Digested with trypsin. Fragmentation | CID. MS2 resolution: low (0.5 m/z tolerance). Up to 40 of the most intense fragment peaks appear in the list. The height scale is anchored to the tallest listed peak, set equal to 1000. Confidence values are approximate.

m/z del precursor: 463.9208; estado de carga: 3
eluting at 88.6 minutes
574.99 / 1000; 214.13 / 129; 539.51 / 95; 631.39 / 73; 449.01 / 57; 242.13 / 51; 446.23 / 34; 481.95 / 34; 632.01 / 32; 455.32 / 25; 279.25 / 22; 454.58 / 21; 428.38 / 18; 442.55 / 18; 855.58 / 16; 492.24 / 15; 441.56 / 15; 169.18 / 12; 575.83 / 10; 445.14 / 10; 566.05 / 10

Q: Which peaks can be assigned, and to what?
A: y9++ 481.95; y10++ 539.51; y11++ 574.99; y12++ 631.39; b2+ 242.13; b4+ 428.38; b8+ 855.58; a2+ 214.13

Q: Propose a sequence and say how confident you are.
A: (+57.02)-ALADAAREAGLKF - 0.85

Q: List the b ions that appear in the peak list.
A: b2, b4 and b8.

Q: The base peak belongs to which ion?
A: m/z 574.99 is labelled y11++, which refers to the last 11 residues (ADAAREAGLKF), charge 2+.